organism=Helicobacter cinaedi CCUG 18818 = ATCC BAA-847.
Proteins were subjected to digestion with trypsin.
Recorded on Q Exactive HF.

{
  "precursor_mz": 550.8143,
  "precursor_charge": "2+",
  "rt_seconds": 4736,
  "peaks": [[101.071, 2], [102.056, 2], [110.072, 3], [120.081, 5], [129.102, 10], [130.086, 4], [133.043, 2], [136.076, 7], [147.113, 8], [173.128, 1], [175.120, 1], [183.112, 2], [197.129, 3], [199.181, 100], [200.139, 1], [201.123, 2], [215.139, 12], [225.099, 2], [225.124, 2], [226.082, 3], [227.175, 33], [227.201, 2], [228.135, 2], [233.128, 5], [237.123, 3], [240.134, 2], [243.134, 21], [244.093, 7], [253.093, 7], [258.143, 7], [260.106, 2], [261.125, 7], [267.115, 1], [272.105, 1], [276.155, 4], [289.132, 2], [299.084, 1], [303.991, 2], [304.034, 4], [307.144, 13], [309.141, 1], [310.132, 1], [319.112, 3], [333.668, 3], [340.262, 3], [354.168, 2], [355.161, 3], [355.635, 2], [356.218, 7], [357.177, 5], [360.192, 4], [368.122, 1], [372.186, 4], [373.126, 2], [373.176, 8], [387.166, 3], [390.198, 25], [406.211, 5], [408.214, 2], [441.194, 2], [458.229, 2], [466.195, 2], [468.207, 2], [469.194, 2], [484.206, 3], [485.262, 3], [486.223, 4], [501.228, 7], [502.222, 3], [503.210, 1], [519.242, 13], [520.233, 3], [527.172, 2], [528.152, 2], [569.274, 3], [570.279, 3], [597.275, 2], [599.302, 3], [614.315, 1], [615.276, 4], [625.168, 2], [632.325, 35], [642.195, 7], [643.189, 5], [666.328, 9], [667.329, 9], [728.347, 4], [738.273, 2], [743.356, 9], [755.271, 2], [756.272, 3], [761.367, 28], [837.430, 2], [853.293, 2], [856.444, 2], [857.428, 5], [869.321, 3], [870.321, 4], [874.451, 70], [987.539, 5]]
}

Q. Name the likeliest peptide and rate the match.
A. LILELENEK (99%)

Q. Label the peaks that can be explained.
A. 102.056 is imm(E); 129.102 is y1-H2O; 130.086 is y1-NH3; 147.113 is y1; 199.181 is a2; 215.139 is internal LE-CO; 225.124 is internal LE-H2O; 226.082 is internal EN-H2O; 227.175 is b2; 243.134 is internal LE; 244.093 is internal EN; 258.143 is y2-H2O; 276.155 is y2; 340.262 is b3; 356.218 is internal ILE; 357.177 is internal LEN; 372.186 is y3-H2O; 373.176 is y3-NH3; 390.198 is y3; 485.262 is y8-H2O++; 501.228 is y4-H2O; 519.242 is y4; 614.315 is y5-H2O; 632.325 is y5; 743.356 is y6-H2O; 761.367 is y6; 856.444 is y7-H2O; 857.428 is y7-NH3; 874.451 is y7; 987.539 is y8